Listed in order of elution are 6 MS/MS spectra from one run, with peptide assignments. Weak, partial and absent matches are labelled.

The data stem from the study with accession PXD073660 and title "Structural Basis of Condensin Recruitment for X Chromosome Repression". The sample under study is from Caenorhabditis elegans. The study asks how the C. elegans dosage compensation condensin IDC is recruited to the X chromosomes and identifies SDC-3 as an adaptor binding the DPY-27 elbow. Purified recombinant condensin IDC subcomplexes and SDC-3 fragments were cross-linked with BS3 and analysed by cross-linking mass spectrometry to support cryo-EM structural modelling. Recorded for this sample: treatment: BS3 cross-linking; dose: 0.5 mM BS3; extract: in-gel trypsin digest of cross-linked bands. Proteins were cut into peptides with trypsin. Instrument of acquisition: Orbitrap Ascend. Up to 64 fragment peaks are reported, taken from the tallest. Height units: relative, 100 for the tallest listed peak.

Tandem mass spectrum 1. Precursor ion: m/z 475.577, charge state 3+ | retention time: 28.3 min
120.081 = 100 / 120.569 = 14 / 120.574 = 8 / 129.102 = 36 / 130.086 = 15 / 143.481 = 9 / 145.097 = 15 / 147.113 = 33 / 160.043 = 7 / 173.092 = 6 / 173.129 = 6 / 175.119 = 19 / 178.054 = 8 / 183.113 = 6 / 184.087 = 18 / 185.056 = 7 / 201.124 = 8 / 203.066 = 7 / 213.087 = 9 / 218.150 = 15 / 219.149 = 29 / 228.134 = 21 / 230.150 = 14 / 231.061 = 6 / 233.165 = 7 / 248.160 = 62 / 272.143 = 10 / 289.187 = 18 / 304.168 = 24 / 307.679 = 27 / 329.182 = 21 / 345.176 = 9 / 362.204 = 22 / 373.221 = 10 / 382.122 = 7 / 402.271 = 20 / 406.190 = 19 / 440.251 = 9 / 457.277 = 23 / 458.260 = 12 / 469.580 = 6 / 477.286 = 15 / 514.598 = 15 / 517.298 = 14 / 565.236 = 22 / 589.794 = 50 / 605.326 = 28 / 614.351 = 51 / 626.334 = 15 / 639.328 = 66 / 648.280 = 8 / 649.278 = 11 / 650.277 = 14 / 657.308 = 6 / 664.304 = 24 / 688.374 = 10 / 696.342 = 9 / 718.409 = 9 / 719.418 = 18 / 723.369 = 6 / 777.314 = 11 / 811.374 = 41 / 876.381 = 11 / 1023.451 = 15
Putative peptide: unknown

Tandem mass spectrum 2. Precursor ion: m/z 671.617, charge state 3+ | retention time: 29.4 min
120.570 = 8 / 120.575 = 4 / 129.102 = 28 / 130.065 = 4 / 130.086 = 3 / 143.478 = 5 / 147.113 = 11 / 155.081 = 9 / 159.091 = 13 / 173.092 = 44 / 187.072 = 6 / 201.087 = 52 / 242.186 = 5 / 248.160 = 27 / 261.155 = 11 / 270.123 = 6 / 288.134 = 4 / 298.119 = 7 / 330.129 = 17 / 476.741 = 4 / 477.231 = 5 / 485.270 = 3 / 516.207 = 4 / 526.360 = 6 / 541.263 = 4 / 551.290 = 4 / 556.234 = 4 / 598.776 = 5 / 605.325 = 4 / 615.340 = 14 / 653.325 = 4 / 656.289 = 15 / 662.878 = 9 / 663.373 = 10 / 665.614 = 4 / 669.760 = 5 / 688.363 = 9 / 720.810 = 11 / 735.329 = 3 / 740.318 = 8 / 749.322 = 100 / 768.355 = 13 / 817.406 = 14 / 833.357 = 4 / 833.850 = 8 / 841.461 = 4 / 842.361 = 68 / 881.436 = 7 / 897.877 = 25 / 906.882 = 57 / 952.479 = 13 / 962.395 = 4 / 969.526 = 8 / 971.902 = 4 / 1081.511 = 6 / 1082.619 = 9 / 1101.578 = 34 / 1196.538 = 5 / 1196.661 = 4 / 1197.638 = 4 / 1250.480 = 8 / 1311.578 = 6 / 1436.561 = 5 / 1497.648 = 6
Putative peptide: AEEWGEDDEAIM(diox)KNDTK
Confidence in the match: 0.90
Chemical formula: C82H125N21O36S | Share of listed intensity explained: 72% | Bonds covered: 14 of 16 | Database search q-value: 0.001 | Organism: Caenorhabditis elegans
Labelled peaks:
120.570 = 8 unassigned / 120.575 = 4 unassigned / 129.102 = 28 y1-H2O / 130.065 = 4 unassigned / 130.086 = 3 y1-NH3 / 143.478 = 5 unassigned / 147.113 = 11 y1 / 155.081 = 9 unassigned / 159.091 = 13 immonium W / 173.092 = 44 a2 / 187.072 = 6 int(GE) / 201.087 = 52 b2 / 242.186 = 5 unassigned / 248.160 = 27 y2 / 261.155 = 11 unassigned / 270.123 = 6 unassigned / 288.134 = 4 unassigned / 298.119 = 7 unassigned / 330.129 = 17 b3 / 476.741 = 4 y8^2 / 477.231 = 5 y4 / 485.270 = 3 unassigned / 516.207 = 4 b4 / 526.360 = 6 unassigned / 541.263 = 4 y9^2 / 551.290 = 4 unassigned / 556.234 = 4 unassigned / 598.776 = 5 y10^2 / 605.325 = 4 y5 / 615.340 = 14 unassigned / 653.325 = 4 unassigned / 656.289 = 15 y11^2 / 662.878 = 9 unassigned / 663.373 = 10 unassigned / 665.614 = 4 precursor-H2O^3 / 669.760 = 5 unassigned / 688.363 = 9 unassigned / 720.810 = 11 y12^2 / 735.329 = 3 unassigned / 740.318 = 8 y13-H2O^2 / 749.322 = 100 y13^2 / 768.355 = 13 y6 / 817.406 = 14 unassigned / 833.357 = 4 y14-H2O^2 / 833.850 = 8 y14-NH3^2 / 841.461 = 4 unassigned / 842.361 = 68 y14^2 / 881.436 = 7 y7 / 897.877 = 25 y15-H2O^2 / 906.882 = 57 y15^2 / 952.479 = 13 y8 / 962.395 = 4 y16-H2O^2 / 969.526 = 8 unassigned / 971.902 = 4 unassigned / 1081.511 = 6 y9 / 1082.619 = 9 unassigned / 1101.578 = 34 unassigned / 1196.538 = 5 y10 / 1196.661 = 4 unassigned / 1197.638 = 4 unassigned / 1250.480 = 8 unassigned / 1311.578 = 6 y11 / 1436.561 = 5 unassigned / 1497.648 = 6 y13

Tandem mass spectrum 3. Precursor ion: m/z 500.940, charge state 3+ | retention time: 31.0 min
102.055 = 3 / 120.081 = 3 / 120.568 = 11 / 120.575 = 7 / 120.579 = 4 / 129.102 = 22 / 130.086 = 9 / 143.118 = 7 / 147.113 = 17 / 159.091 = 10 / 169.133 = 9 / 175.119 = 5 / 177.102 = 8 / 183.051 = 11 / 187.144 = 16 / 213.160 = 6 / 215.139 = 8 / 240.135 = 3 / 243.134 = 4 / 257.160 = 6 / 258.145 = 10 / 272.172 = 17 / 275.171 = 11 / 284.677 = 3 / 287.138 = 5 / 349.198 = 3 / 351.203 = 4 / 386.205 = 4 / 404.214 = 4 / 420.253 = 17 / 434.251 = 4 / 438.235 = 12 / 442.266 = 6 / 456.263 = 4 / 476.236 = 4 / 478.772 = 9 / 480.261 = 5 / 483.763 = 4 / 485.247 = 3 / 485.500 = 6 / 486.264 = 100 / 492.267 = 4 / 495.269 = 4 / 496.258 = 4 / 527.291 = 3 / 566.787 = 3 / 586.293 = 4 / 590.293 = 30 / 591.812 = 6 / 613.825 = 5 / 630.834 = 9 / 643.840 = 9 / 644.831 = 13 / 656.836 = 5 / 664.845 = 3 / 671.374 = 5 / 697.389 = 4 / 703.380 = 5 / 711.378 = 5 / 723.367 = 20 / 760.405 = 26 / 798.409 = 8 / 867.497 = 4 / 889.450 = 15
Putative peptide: (+26)-TIKKDEGIWEQK
Confidence in the match: 0.45
Labelled peaks:
102.055 = 3 immonium E / 120.081 = 3 unassigned / 120.568 = 11 unassigned / 120.575 = 7 unassigned / 120.579 = 4 unassigned / 129.102 = 22 y1-H2O / 130.086 = 9 y1-NH3 / 143.118 = 7 unassigned / 147.113 = 17 y1 / 159.091 = 10 immonium W / 169.133 = 9 unassigned / 175.119 = 5 unassigned / 177.102 = 8 unassigned / 183.051 = 11 unassigned / 187.144 = 16 unassigned / 213.160 = 6 a2 / 215.139 = 8 unassigned / 240.135 = 3 unassigned / 243.134 = 4 unassigned / 257.160 = 6 y2-H2O / 258.145 = 10 y2-NH3 / 272.172 = 17 unassigned / 275.171 = 11 y2 / 284.677 = 3 unassigned / 287.138 = 5 y4-NH3^2 / 349.198 = 3 unassigned / 351.203 = 4 unassigned / 386.205 = 4 y3-H2O / 404.214 = 4 y3 / 420.253 = 17 unassigned / 434.251 = 4 unassigned / 438.235 = 12 unassigned / 442.266 = 6 unassigned / 456.263 = 4 b8^2 / 476.236 = 4 unassigned / 478.772 = 9 unassigned / 480.261 = 5 unassigned / 483.763 = 4 unassigned / 485.247 = 3 unassigned / 485.500 = 6 unassigned / 486.264 = 100 unassigned / 492.267 = 4 unassigned / 495.269 = 4 precursor-NH3^3 / 496.258 = 4 unassigned / 527.291 = 3 unassigned / 566.787 = 3 y9^2 / 586.293 = 4 unassigned / 590.293 = 30 y4 / 591.812 = 6 unassigned / 613.825 = 5 b10^2 / 630.834 = 9 y10^2 / 643.840 = 9 unassigned / 644.831 = 13 unassigned / 656.836 = 5 unassigned / 664.845 = 3 unassigned / 671.374 = 5 unassigned / 697.389 = 4 unassigned / 703.380 = 5 y5 / 711.378 = 5 unassigned / 723.367 = 20 unassigned / 760.405 = 26 y6 / 798.409 = 8 unassigned / 867.497 = 4 unassigned / 889.450 = 15 y7

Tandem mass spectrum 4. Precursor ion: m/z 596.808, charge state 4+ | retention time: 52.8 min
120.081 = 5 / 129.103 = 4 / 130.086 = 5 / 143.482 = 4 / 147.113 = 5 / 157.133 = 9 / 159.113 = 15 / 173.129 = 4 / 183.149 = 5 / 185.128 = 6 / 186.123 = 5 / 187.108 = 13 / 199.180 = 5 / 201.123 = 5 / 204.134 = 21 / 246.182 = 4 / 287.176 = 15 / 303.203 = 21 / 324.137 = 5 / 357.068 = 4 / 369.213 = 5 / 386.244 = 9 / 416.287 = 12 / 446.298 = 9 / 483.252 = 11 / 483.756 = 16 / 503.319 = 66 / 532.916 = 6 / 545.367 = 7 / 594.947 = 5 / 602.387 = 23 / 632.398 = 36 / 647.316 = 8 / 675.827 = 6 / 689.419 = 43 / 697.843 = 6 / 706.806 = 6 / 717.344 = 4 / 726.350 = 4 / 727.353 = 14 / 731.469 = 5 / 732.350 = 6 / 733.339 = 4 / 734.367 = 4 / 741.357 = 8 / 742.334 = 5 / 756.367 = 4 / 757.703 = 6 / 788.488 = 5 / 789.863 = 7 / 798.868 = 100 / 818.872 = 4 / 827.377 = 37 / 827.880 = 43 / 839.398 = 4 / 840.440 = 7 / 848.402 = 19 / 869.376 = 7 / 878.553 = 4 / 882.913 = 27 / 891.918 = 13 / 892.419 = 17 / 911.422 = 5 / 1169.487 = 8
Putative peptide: unknown

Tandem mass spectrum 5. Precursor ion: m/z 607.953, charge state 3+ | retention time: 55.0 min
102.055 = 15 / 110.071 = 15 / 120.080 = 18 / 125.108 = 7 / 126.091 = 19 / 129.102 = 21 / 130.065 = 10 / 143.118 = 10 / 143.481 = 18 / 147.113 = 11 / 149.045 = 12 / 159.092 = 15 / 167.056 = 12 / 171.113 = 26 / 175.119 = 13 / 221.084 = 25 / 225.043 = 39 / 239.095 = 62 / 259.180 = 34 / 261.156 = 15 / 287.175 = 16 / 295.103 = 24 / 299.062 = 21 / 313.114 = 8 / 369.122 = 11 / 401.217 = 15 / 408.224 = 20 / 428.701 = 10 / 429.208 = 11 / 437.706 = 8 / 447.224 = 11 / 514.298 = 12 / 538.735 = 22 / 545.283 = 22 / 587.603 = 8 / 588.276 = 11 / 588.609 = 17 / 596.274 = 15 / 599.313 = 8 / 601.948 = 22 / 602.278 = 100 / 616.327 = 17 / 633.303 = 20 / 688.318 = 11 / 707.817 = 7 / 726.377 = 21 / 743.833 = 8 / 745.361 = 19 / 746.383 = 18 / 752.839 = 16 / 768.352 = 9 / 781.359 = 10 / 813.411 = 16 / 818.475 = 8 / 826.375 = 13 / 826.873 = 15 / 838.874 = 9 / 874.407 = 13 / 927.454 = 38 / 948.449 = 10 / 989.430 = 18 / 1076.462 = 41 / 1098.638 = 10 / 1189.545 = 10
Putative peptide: (ac)-KFEWLSDEEAHFNK
Confidence in the match: 0.90
Chemical formula: C84H116N20O26 | Share of listed intensity explained: 53% | Bonds covered: 13 of 13 | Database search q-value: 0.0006 | Organism: Caenorhabditis elegans
Labelled peaks:
102.055 = 15 immonium E / 110.071 = 15 immonium H / 120.080 = 18 immonium F / 125.108 = 7 unassigned / 126.091 = 19 unassigned / 129.102 = 21 y1-H2O / 130.065 = 10 unassigned / 143.118 = 10 a1 / 143.481 = 18 unassigned / 147.113 = 11 y1 / 149.045 = 12 unassigned / 159.092 = 15 immonium W / 167.056 = 12 unassigned / 171.113 = 26 b1 / 175.119 = 13 unassigned / 221.084 = 25 unassigned / 225.043 = 39 unassigned / 239.095 = 62 unassigned / 259.180 = 34 unassigned / 261.156 = 15 y2 / 287.175 = 16 unassigned / 295.103 = 24 unassigned / 299.062 = 21 unassigned / 313.114 = 8 unassigned / 369.122 = 11 unassigned / 401.217 = 15 unassigned / 408.224 = 20 y3 / 428.701 = 10 y7-H2O^2 / 429.208 = 11 unassigned / 437.706 = 8 y7^2 / 447.224 = 11 b3 / 514.298 = 12 unassigned / 538.735 = 22 y9^2 / 545.283 = 22 y4 / 587.603 = 8 unassigned / 588.276 = 11 unassigned / 588.609 = 17 unassigned / 596.274 = 15 unassigned / 599.313 = 8 unassigned / 601.948 = 22 precursor-H2O^3 / 602.278 = 100 precursor-NH3^3 / 616.327 = 17 y5 / 633.303 = 20 b4 / 688.318 = 11 y11^2 / 707.817 = 7 b11^2 / 726.377 = 21 unassigned / 743.833 = 8 y12-H2O^2 / 745.361 = 19 y6 / 746.383 = 18 b5 / 752.839 = 16 y12^2 / 768.352 = 9 unassigned / 781.359 = 10 b12^2 / 813.411 = 16 unassigned / 818.475 = 8 unassigned / 826.375 = 13 y13^2 / 826.873 = 15 y13^2 isotope / 838.874 = 9 unassigned / 874.407 = 13 y7 / 927.454 = 38 unassigned / 948.449 = 10 b7 / 989.430 = 18 y8 / 1076.462 = 41 y9 / 1098.638 = 10 unassigned / 1189.545 = 10 y10

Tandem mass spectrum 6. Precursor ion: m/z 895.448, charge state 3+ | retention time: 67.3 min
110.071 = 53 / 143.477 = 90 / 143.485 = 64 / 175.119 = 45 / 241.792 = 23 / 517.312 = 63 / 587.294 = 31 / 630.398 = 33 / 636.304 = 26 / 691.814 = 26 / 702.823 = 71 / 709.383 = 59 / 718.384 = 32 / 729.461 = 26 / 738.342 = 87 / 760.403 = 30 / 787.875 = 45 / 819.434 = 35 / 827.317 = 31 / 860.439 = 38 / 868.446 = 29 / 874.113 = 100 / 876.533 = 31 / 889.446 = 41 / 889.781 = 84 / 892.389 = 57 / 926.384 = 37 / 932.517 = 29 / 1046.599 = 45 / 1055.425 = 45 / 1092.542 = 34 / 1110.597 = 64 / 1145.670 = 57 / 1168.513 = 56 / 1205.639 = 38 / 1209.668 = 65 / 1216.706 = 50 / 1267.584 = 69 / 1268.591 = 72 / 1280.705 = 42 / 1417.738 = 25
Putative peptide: SGEDHSVDVELVHAVSM(ox)FVILTQR
Confidence in the match: 0.99
Chemical formula: C116H186N32O39S | Share of listed intensity explained: 69% | Bonds covered: 13 of 23 | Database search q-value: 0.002 | Organism: Caenorhabditis elegans
Labelled peaks:
110.071 = 53 immonium H / 143.477 = 90 unassigned / 143.485 = 64 unassigned / 175.119 = 45 y1 / 241.792 = 23 unassigned / 517.312 = 63 y4 / 587.294 = 31 unassigned / 630.398 = 33 y5 / 636.304 = 26 unassigned / 691.814 = 26 unassigned / 702.823 = 71 b13^2 / 709.383 = 59 y12^2 / 718.384 = 32 unassigned / 729.461 = 26 y6 / 738.342 = 87 b14^2 / 760.403 = 30 unassigned / 787.875 = 45 b15^2 / 819.434 = 35 unassigned / 827.317 = 31 b8 / 860.439 = 38 unassigned / 868.446 = 29 unassigned / 874.113 = 100 precursor-CH4SO^3 / 876.533 = 31 y7 / 889.446 = 41 precursor-H2O^3 / 889.781 = 84 precursor-NH3^3 / 892.389 = 57 unassigned / 926.384 = 37 b9 / 932.517 = 29 unassigned / 1046.599 = 45 y9-CH4SO / 1055.425 = 45 b10 / 1092.542 = 34 unassigned / 1110.597 = 64 y9 / 1145.670 = 57 y10-CH4SO / 1168.513 = 56 b11 / 1205.639 = 38 unassigned / 1209.668 = 65 y10 / 1216.706 = 50 y11-CH4SO / 1267.584 = 69 b12 / 1268.591 = 72 b12 isotope / 1280.705 = 42 y11 / 1417.738 = 25 unassigned